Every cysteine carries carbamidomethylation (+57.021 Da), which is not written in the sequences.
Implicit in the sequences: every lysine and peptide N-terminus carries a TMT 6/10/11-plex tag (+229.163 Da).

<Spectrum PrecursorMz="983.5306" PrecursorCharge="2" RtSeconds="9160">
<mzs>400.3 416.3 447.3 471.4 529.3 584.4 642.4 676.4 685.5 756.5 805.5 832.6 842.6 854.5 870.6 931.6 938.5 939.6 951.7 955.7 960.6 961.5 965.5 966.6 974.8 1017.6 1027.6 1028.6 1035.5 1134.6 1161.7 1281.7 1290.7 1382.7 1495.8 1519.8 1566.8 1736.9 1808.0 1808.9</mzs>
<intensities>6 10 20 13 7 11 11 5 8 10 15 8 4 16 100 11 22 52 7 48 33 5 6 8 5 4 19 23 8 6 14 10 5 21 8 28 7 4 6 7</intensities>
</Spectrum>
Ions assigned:
447.3,y2 +AK
676.4,y4 +ND
805.5,y5 +E
1035.5,y7 +S[+27.9949]D
1134.6,y8 +V
1281.7,y9 +F
1382.7,y10 +T
1495.8,y11 +I
1566.8,y12 +A
400.3,b2 +GL
471.4,b3 +A
584.4,b4 +I
685.5,b5 +T
832.6,b6 +F
931.6,b7 +V
1161.7,b9 +S[+27.9949]D
1290.7,b10 +E
1519.8,b12 +ND
1017.6,y7-H2O
1028.6,b8-H2O
974.8,p-H2O^2+
ID: GLAITFVS[+27.9949]DENDAK [90%]
PTMs: formylation on S8 | Calculated mass: 1965.0461 Da | Mass error: +0.3 ppm | Share of listed intensity explained: 39% | Bonds covered: 9 of 13 | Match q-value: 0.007

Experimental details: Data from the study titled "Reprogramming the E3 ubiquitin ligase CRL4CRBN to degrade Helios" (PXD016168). The sample derives from Homo sapiens. Conditions of this sample: run type: fraction series; strain: Jurkat; material: cells; health: T-cell acute lymphoblastic leukemia cell line; time: 4 hours; tmt channels: vehicle (DMSO) x3, ALV1 1 µM, ALV2 1 µM; fraction: 24. Protein digestion was performed with trypsin. Precursors were fragmented using CID; instrument: Orbitrap Fusion Lumos. Fragment m/z values are accurate only to about 0.5.